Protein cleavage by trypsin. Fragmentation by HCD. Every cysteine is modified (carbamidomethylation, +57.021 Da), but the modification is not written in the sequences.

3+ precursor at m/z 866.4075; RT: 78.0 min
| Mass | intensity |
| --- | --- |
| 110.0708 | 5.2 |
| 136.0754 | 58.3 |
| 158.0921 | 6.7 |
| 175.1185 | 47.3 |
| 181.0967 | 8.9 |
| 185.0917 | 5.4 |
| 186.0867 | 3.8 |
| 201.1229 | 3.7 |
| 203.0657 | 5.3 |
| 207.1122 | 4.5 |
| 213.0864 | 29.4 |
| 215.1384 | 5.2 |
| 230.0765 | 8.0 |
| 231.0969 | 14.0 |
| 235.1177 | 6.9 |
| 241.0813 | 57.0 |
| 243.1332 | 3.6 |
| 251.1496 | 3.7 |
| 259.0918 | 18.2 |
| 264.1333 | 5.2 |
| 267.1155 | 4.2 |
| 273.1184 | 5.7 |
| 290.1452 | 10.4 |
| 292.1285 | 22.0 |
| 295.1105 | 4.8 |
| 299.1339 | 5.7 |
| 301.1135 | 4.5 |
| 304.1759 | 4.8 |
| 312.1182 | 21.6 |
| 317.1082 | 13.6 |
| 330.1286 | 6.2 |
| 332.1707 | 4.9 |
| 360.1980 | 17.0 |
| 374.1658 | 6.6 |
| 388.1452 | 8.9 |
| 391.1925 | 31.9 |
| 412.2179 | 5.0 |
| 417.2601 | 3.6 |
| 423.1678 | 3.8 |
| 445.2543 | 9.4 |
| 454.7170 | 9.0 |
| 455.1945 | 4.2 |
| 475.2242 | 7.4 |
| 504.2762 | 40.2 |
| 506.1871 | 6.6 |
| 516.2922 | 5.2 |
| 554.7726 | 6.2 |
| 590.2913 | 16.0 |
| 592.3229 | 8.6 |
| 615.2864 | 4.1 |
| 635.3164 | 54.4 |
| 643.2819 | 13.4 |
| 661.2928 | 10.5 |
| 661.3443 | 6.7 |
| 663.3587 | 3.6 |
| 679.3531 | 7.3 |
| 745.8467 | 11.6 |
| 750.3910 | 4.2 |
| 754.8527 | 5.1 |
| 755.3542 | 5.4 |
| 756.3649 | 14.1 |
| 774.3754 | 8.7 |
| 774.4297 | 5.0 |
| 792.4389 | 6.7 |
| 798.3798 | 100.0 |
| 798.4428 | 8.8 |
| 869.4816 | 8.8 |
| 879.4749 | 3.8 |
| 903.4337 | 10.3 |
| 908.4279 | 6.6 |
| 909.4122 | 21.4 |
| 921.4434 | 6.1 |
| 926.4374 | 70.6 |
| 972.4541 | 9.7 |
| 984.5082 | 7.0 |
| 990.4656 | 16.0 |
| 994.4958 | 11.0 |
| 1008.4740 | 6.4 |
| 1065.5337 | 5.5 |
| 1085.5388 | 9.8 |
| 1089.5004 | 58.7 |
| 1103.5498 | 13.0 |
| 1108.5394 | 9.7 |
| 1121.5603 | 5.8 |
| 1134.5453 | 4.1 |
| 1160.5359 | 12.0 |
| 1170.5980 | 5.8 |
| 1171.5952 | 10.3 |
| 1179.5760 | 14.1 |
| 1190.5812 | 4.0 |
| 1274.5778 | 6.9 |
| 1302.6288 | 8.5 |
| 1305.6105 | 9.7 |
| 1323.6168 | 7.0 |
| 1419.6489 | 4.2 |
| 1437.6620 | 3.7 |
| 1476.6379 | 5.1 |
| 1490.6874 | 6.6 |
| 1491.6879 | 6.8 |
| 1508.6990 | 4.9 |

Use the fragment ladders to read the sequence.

The neutral mass of the precursor (m/z 866.4075, 3+) is 2596.201 Da.

y series, read from the C-terminus, beginning at water plus a proton (19.018):
y1 175.1185: +156.1007 = R
y2 290.1452: +115.0267 = D
y3 391.1925: +101.0473 = T
y4 504.2762: +113.0837 = L/I
y5 635.3164: +131.0402 = M
y6 798.3798: +163.0634 = Y
y7 926.4374: +128.0576 = Q
y8 1089.5004: +163.0630 = Y
y9 1160.5359: +71.0355 = A
y10 1274.5778: +114.0419 = N
y12 1476.6379: +202.0601 = a gap that could be A + M, or D + S
Mass difference, last y ion to MH+: 1120.57 = an open gap

b-ion series, N-terminus onward, starting at 1.007 (a proton):
b2 259.0918: +258.0845 = possibly E + E
b3 330.1286: +71.0368 = A
b ion 661.2928: +331.1642 = an open gap
b ion 774.3754: +113.0826 = L/I
b ion 921.4434: +147.0680 = F
b ion 1008.4740: +87.0306 = S
b ion 1121.5603: +113.0863 = L/I
b ion 1323.6168: +202.0565 = a gap that could be D + S
b ion 1437.6620: +114.0452 = N
b ion 1508.6990: +71.0370 = A

These steps get as far as <gap 258.0845>A<gap 331.1642>LFSL<gap 202.0565>NAYQYMLTDR, leaving the gaps open. Each L may be isoleucine.

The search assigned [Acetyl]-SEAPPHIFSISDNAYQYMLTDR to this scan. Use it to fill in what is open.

258.0845: [Acetyl]-SE, 258.085 by calculation
331.1642: PPH, 331.164 by calculation
202.0565: SD, 202.059 by calculation
Its calculated mass is 2596.190 Da, and the precursor gives 2596.201.

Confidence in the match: very strong, 99%
Labelled peaks:
mz,ion
110.0708,imm H
136.0754,imm Y
158.0921,y1-17
175.1185,y1
186.0867,int. NA
201.1229,int. SI
203.0657,int. SD
215.1384,int. LT
230.0765,int. DN
231.0969,a2
235.1177,int. PH
241.0813,b2-18
251.1496,int. HI
259.0918,b2
264.1333,int. YQ-28
267.1155,int. YM-28
273.1184,y2-17
290.1452,y2
292.1285,int. YQ
295.1105,int. YM
301.1135,int. DNA
312.1182,b3-18
317.1082,int. SDN
330.1286,b3
332.1707,int. PPH
374.1658,y3-17
388.1452,int. SDNA
391.1925,y3
423.1678,int. QYM
445.2543,int. PPHI
454.7170,y7-18^2
455.1945,int. YQY
504.2762,y4
592.3229,int. PPHIF
635.3164,y5
643.2819,b6-18
661.2928,b6
679.3531,int. PPHIFS
745.8467,b14-18^2
754.8527,b14^2
755.3542,b14^2 isotope
756.3649,b7-18
774.3754,b7
798.3798,y6
903.4337,b8-18
908.4279,y7-18
909.4122,y7-17
921.4434,b8
926.4374,y7
990.4656,b9-18
1008.4740,b9
1089.5004,y8
1103.5498,b10-18
1121.5603,b10
1134.5453,y19^2
1160.5359,y9
1190.5812,b11-18
1274.5778,y10
1305.6105,b12-18
1323.6168,b12
1419.6489,b13-18
1437.6620,b13
1476.6379,y12
1490.6874,b14-18
1491.6879,b14-18 isotope
1508.6990,b14